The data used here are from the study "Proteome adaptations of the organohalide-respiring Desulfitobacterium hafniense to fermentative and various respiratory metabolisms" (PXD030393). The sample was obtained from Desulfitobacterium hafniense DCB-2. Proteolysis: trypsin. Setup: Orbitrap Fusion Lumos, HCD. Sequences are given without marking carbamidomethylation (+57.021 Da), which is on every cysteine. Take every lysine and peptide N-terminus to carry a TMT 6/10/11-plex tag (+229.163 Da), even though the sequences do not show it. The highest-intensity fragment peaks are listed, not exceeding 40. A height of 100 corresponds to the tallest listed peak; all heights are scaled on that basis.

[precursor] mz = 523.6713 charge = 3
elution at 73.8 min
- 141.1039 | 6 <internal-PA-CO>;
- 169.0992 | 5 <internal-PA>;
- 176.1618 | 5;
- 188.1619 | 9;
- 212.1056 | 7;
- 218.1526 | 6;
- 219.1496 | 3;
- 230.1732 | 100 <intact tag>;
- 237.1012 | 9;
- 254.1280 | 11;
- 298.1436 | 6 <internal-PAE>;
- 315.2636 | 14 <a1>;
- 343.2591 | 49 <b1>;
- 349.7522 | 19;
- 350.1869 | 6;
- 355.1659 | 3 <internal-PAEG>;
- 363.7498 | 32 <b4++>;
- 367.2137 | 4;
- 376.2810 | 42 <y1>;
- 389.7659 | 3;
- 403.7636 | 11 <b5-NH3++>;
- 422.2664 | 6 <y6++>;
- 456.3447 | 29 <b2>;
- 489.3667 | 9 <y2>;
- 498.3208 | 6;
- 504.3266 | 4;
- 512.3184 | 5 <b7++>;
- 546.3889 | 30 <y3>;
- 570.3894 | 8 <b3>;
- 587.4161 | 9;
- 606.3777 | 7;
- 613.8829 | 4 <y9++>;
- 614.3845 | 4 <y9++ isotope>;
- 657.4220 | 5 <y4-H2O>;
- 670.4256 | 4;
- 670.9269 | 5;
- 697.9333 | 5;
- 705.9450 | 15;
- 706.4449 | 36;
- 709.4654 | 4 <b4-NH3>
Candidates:
1. LLNRPAEGLK, probability 0.99
Chemical formula: C65[13C]8H127N17[15N]2O18; Theoretical neutral mass: 1567.9816 Da; Precursor mass error: +6.7 ppm; Intensity explained: 68%; Bonds covered: 7 of 9; From protein: Acetate kinase (ackA, B8FRT2); Protein positions: 194-203; Species: Desulfitobacterium hafniense; Residues the ladder does not order: P5-E7